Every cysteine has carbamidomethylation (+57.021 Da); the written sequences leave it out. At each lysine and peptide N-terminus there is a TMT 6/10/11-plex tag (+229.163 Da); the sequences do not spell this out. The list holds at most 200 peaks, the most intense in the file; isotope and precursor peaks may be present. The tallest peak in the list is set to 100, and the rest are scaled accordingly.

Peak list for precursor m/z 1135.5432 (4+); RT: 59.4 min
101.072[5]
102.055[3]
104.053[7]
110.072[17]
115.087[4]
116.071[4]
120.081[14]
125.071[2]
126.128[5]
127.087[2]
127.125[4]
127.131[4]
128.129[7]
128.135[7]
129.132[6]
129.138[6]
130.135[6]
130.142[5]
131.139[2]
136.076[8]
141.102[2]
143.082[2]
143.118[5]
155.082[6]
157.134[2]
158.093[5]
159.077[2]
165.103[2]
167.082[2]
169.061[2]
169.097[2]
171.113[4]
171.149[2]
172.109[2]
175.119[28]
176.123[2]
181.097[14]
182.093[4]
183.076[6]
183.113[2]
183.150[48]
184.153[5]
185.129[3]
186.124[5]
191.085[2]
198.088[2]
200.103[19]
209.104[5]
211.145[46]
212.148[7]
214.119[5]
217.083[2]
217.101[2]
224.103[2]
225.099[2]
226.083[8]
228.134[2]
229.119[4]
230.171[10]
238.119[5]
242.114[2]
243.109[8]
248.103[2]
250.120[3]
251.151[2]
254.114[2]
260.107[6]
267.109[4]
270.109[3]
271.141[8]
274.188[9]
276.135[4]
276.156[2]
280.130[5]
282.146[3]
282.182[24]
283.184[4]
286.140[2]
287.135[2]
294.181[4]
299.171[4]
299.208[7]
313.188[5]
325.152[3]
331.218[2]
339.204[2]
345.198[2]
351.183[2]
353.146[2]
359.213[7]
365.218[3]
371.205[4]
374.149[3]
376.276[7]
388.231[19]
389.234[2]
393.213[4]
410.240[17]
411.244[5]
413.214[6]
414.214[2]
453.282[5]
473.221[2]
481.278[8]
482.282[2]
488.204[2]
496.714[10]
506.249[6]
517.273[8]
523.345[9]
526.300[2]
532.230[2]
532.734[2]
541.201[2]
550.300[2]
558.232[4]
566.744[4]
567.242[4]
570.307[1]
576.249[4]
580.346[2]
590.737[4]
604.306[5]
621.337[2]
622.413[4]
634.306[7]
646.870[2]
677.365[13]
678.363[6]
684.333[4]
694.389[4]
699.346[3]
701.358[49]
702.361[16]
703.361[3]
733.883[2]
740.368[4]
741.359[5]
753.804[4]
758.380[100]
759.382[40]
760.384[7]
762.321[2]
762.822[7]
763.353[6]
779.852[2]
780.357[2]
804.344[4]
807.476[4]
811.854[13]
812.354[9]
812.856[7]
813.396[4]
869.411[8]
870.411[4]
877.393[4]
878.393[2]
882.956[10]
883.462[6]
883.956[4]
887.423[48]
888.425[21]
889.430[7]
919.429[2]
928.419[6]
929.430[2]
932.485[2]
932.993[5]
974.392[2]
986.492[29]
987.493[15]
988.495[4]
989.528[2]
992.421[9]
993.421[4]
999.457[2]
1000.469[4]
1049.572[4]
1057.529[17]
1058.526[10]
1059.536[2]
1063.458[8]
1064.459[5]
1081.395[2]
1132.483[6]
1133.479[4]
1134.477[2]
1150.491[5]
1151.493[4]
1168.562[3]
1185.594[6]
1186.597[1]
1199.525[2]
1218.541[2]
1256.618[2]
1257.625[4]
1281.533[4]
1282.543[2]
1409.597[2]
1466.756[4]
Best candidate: EM[+15.9949]QENDASMQNVVFDYLHATAFQGTPLAQAVEGPSENVR
Certainty: 99%
Formula: C192[13C]4H301N52[15N]O67S2 | Intensity explained: 75% | From protein: Cytochrome b-c1 complex subunit 1, mitochondrial (Uqcrc1, Q9CZ13)
Annotation: 101.072 = Imm-Q | 102.055 = Imm-E | 104.053 = Imm-M | 110.072 = Imm-H | 120.081 = Imm-F | 126.128 = reporter | 127.087 = int. GP-CO | 127.125 = reporter | 127.131 = reporter | 128.129 = reporter | 128.135 = reporter | 129.132 = reporter | 129.138 = reporter | 130.135 = reporter | 130.142 = reporter | 131.139 = reporter | 136.076 = Imm-Y | 143.118 = int. AV-CO | 155.082 = int. GP | 157.134 = int. LA-CO | 158.093 = y1-NH3 | 159.077 = int. AS | 171.113 = int. AV | 172.109 = int. AQ-CO | 175.119 = y1 | 176.123 = y1 isotope | 183.150 = int. PL-CO | 184.153 = int. PL-CO isotope | 185.129 = int. LA | 186.124 = int. NV-CO | 200.103 = int. AQ | 209.104 = int. HA | 211.145 = int. PL | 212.148 = int. PL isotope | 214.119 = int. NV | 217.083 = int. SE | 224.103 = int. GPS-H2O | 229.119 = int. VE | 230.171 = whole tag | 242.114 = int. GPS | 243.109 = int. QN | 251.151 = int. LH | 260.107 = int. MQ | 271.141 = int. AQA | 274.188 = y2 | 276.135 = int. FQ | 282.182 = int. PLA | 283.184 = int. PLA isotope | 286.140 = int. VEG | 287.135 = int. QGT | 299.171 = int. QAV | 313.188 = int. NVV | 331.218 = a1 | 351.183 = y6 2+ | 359.213 = b1 | 371.205 = y3-NH3 | 374.149 = int. MQN | 388.231 = y3 | 389.234 = y3 isotope | 410.240 = int. PLAQ | 411.244 = int. PLAQ isotope | 414.214 = int. YLH | 473.221 = int. MQNV | 481.278 = int. PLAQA | 482.282 = int. PLAQA isotope | 506.249 = b2 | 517.273 = y4 | 570.307 = b3-CH4SO | 580.346 = int. PLAQAV | 604.306 = y5 | 634.306 = b3 | 684.333 = y6-NH3 | 701.358 = y6 | 702.361 = y6 isotope | 703.361 = y6 2nd isotope | 733.883 = y14 2+ | 740.368 = y7-H2O | 741.359 = y7-NH3 | 758.380 = y7 | 759.382 = y7 isotope | 760.384 = y7 2nd isotope | 763.353 = b4 | 813.396 = b5-CH4SO | 869.411 = y8-H2O | 870.411 = y8-H2O isotope | 877.393 = b5 | 878.393 = b5 isotope | 887.423 = y8 | 888.425 = y8 isotope | 889.430 = y8 2nd isotope | 928.419 = b6-CH4SO | 929.430 = b6-CH4SO isotope | 986.492 = y9 | 987.493 = y9 isotope | 988.495 = y9 2nd isotope | 992.421 = b6 | 993.421 = b6 isotope | 999.457 = b7-CH4SO | 1057.529 = y10 | 1058.526 = y10 isotope | 1059.536 = y10 2nd isotope | 1063.458 = b7 | 1064.459 = b7 isotope | 1132.483 = b8-H2O | 1133.479 = b8-H2O isotope | 1134.477 = b8-H2O 2nd isotope | 1150.491 = b8 | 1151.493 = b8 isotope | 1168.562 = y11-NH3 | 1185.594 = y11 | 1186.597 = y11 isotope | 1256.618 = y12 | 1281.533 = b9 | 1282.543 = b9 isotope | 1409.597 = b10 | 1466.756 = y14

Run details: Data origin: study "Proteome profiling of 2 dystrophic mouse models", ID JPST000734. The sample material stems from Mus musculus. Conditions of this sample: strain: C57BL/6 background; material: tibialis anterior muscle; health: mixed: healthy and Duchenne muscular dystrophy models; multiplexed genotypes: wild type, mdx, mdx52 (3 mice each); fraction: IEF fraction 18. Protein digestion was performed with trypsin. Spectra were recorded on Q Exactive using HCD fragmentation.